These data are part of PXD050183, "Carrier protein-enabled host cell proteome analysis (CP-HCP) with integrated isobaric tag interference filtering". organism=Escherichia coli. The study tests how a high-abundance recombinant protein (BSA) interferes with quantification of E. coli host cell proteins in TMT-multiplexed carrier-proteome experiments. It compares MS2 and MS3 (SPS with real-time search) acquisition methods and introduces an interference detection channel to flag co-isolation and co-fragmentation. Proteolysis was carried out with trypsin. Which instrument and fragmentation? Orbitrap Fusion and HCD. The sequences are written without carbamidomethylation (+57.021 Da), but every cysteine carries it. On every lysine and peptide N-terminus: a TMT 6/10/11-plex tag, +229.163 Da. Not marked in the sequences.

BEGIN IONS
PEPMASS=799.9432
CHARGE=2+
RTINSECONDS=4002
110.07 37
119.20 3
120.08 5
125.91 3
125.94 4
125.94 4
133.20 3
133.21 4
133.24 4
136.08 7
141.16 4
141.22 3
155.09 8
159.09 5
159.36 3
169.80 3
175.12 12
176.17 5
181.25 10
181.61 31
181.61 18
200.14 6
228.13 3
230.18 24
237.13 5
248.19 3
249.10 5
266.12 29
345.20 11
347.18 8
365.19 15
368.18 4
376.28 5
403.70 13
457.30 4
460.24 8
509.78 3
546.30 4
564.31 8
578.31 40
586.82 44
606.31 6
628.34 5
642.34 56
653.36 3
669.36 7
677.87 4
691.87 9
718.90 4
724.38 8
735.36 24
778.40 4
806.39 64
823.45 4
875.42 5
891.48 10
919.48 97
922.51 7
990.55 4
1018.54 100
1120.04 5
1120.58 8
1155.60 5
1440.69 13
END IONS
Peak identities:
ion	m/z
imm H	110.07
imm F	120.08
int(QV-CO)	200.14
int(QV)	228.13
int(VH)	237.13
int(HQ)	266.12
int(VHQ)	365.19
b8++	578.31
b3	606.31
b9++	642.34
b10++	691.87
b4	735.36
b5	806.39
a6	891.48
b6	919.48
a7	990.55
b7	1018.54
b8	1155.60
Shortlist:
  DFNEALVHQVVV | 99%
Mass error: +3.2 ppm | Cleavages seen: 8 of 11 | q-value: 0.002 | Protein: Large ribosomal subunit protein uL4 (rplD, P60725) | Position in protein: 22-33 | Order not shown by the fragments: D1-N3